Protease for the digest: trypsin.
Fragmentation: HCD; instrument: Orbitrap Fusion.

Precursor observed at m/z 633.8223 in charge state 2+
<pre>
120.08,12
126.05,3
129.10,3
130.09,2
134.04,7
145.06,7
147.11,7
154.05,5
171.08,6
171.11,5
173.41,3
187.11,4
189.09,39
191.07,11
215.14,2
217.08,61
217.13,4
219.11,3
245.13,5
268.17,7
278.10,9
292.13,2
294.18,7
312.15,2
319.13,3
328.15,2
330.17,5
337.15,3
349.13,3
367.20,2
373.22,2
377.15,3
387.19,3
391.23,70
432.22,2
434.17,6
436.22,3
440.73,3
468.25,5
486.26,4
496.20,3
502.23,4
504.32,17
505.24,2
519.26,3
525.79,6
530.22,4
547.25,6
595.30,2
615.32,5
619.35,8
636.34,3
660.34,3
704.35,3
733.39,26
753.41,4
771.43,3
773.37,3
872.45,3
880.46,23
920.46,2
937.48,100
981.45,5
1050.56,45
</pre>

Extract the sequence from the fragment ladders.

The precursor ion (m/z 633.8223, charge 2+) has a neutral mass of 1265.630 Da.

The y ions, taken from the C-terminus, build up from water plus a proton (19.018):
y1 147.11: +128.09 = K
y2 294.18: +147.07 = F
y3 391.23: +97.05 = P
y4 504.32: +113.09 = L/I
y5 619.35: +115.03 = D
y6 733.39: +114.04 = N
y7 880.46: +147.07 = F
y8 937.48: +57.02 = G
y9 1050.56: +113.08 = L/I
What remains between the final y ion and the whole peptide (MH+)? 216.08 = a gap (could be D + T, or E + S, in either order)

b-ion ladder, read starting at the N-terminus, from a single proton (1.007):
b2 217.08: +216.07 = a gap (could be D + T, or E + S, in either order)
b3 330.17: +113.09 = L/I

That gives [gap 216.07]LGFNDLPFK; these steps do not settle the rest. Leu and Ile weigh the same, so both are written L.

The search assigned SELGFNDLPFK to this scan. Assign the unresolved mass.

216.07: SE, 216.075 by calculation
Calculated mass 1265.629 Da; observed 1265.630 Da.

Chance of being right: 99%
What each peak is: 120.08 is Imm-F, 129.10 is y1-H2O, 130.09 is y1-NH3, 147.11 is y1, 171.11 is internal LG, 189.09 is a2, 217.08 is b2, 217.13 is internal PF-CO, 245.13 is internal PF, 294.18 is y2, 312.15 is b3-H2O, 330.17 is b3, 367.20 is y6(2+), 391.23 is y3, 432.22 is y7-NH3(2+), 434.17 is internal GFND, 440.73 is y7(2+), 504.32 is y4, 525.79 is y9(2+), 619.35 is y5, 733.39 is y6, 880.46 is y7, 920.46 is y8-NH3, 937.48 is y8, 1050.56 is y9